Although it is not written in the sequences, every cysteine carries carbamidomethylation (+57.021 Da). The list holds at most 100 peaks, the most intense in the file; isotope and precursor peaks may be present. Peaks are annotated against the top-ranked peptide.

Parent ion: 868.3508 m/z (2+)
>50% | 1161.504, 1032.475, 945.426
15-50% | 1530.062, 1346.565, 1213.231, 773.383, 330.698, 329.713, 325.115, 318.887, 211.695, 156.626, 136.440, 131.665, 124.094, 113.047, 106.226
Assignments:
y12+: 1032.475
y11+: 945.426
y13+: 1161.504
y9+: 773.383
Shortlist:
1) GCGDGGAESGDGGAASASPR (60%)
Observed mass: 1734.687 Da

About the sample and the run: Proteins were proteolysed with trypsin. MS2 spectra: HCD, acquired on Q Exactive.